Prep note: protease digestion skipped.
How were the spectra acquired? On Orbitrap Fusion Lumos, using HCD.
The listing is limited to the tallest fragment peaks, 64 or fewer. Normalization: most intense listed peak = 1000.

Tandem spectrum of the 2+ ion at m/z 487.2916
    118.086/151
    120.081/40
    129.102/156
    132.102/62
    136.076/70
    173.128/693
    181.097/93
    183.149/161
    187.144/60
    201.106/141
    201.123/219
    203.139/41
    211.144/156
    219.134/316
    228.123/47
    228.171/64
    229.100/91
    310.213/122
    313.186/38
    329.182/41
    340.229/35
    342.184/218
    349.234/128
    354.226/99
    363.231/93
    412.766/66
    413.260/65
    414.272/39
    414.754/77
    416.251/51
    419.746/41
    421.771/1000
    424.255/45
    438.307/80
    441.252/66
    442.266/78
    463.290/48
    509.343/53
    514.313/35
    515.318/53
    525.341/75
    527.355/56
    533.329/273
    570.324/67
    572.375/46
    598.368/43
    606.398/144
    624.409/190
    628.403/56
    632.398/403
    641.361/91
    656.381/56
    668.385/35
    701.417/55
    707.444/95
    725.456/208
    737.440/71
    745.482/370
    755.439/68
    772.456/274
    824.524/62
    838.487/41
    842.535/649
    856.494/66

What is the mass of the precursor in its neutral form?
In daltons, 972.569, from (m/z − 1.00728) × 2.

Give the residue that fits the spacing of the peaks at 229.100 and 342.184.
gap=113.084; residue=leucine or isoleucine (L/I); residue mass=113.084

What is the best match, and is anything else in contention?
MPLVKSVTV
Match probability: 99%
Other candidates: none

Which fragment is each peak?
y1: 118.086
int. PL-CO: 183.149
a2: 201.106
y2-H2O: 201.123
int. PL: 211.144
y2: 219.134
int. VK: 228.171
b2: 229.100
int. PLV: 310.213
b3: 342.184
y8-H2O++: 412.766
y8-NH3++: 413.260
int. VKSV: 414.272
int. KSVT: 416.251
b8-H2O++: 419.746
y8++: 421.771
int. PLVK: 438.307
b4: 441.252
y5-H2O: 515.318
int. PLVKS: 525.341
y5: 533.329
int. PLVKSV: 624.409
y6: 632.398
b6: 656.381
b7-H2O: 737.440
y7: 745.482
y8-H2O: 824.524
b8-H2O: 838.487
y8: 842.535
b8: 856.494

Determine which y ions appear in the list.
y1, y2, y5, y6, y7 and y8.